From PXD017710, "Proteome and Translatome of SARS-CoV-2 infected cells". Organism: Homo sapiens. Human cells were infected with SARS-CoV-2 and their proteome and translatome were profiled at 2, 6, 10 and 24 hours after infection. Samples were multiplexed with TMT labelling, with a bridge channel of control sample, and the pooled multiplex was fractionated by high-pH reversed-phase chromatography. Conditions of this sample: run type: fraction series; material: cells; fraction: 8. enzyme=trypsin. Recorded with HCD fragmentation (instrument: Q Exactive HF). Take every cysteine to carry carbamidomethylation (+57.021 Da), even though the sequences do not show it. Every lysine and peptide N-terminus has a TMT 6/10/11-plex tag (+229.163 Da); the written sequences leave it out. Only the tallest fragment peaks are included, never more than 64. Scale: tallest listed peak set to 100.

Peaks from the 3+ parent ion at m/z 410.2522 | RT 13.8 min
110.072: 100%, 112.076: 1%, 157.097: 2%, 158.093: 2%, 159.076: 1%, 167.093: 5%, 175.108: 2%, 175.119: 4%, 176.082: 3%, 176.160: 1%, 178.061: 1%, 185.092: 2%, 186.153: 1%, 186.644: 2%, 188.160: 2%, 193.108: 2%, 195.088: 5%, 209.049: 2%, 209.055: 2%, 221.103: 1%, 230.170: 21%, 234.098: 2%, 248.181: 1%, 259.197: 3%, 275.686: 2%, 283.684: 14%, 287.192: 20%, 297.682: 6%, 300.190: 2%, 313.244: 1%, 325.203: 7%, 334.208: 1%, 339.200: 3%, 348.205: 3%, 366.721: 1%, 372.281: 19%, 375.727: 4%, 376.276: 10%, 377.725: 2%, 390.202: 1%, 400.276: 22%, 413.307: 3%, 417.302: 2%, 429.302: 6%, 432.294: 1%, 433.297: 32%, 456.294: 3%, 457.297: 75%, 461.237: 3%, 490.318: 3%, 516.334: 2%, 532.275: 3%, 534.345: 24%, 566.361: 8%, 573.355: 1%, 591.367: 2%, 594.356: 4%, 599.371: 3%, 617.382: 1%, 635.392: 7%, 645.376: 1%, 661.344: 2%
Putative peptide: GIGHTTGK
Chance of being right: 0.90
Also possible: none
Precursor error: +0.5 ppm
Explained intensity: 80%
Precursor neutral mass: 1227.735 Da
Order not shown by the fragments: none
Identified fragments:
  110.072 imm(H)
  457.297 b3
  433.297 y2
  534.345 y3
  400.276 b2
  230.170 tag ion
  287.192 b1
  372.281 a2
  376.276 y1
  566.361 a4
  635.392 y4
  297.682 b4²⁺
  429.302 a3
  167.093 internal GH-CO
  195.088 internal GH
  594.356 b4
  339.200 b5-H2O²⁺
  348.205 b5²⁺
  259.197 a1
  377.725 y5-H2O²⁺
  516.334 y3-H2O
  617.382 y4-H2O
  159.076 internal TG